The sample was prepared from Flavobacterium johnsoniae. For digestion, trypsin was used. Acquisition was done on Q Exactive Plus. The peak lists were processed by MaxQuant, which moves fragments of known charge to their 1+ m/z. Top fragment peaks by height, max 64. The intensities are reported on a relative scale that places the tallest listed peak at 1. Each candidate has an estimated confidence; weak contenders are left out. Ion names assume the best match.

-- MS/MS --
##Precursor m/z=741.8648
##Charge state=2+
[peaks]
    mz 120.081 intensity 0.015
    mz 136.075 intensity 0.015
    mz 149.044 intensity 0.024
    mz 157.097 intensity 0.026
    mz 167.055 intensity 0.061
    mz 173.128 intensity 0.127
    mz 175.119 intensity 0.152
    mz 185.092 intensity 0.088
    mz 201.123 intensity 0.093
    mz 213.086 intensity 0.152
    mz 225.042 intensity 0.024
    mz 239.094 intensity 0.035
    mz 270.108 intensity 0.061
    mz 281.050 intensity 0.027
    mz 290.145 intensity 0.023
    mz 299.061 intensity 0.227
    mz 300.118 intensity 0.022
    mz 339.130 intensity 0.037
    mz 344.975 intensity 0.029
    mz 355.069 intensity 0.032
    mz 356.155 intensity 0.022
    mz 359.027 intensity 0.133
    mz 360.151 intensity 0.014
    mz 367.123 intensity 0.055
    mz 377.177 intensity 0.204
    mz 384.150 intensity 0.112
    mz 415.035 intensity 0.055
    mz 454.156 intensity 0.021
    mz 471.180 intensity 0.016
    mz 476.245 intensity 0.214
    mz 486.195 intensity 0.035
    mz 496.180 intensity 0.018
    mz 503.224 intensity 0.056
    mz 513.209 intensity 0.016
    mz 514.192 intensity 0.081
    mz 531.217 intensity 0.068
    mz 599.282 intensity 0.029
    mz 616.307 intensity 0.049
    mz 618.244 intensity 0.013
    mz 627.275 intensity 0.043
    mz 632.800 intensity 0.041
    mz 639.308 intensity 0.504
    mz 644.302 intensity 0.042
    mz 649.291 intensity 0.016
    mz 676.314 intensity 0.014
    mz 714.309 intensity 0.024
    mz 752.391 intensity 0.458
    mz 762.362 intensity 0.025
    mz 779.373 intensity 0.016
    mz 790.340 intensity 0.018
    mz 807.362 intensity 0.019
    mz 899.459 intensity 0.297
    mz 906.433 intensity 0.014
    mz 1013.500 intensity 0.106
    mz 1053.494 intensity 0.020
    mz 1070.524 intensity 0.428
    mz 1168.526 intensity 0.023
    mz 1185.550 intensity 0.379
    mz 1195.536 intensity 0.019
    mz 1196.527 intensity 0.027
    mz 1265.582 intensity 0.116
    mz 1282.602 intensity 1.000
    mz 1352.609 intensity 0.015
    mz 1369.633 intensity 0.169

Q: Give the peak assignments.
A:
mz,ion
175.119,y1 +R
290.145,y2 +D
377.177,y3 +S
476.245,y4 +V
639.308,y5 +Y
752.391,y6 +L
899.459,y7 +F
1013.500,y8 +N
1070.524,y9 +G
1185.550,y10 +D
1282.602,y11 +P
1369.633,y12 +S
201.123,b2 +IS
360.151,y3-NH3
1053.494,y9-NH3
1168.526,y10-NH3
1265.582,y11-NH3
632.800,y11-H2O^2
1352.609,y12-NH3
676.314,y12-H2O^2
714.309,b7-NH3
173.128,a2
157.097,internal-SP-CO
185.092,internal-SP
213.086,internal-PD
270.108,internal-PDG
300.118,internal-SPD
384.150,internal-PDGN
531.217,internal-PDGNF
644.302,internal-PDGNFL
120.081,Imm-F
136.075,Imm-Y

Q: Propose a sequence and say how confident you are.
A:
1) ISPDGNFLYVSDR: near certain, 99%

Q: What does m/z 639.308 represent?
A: The peak at m/z 639.308 comes from y5, that is, the last 5 residues (YVSDR), charge 1+.

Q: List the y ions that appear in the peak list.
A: y1, y2, y3, y4, y5, y6, y7, y8, y9, y10, y11 and y12.

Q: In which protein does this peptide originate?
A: 6-phosphogluconolactonase (SAMN05444388_105195, A0A1M5P155), residues 274 to 286 (not unique: other genes encoding it, 1).

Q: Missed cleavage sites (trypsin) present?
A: Missed cleavages: none.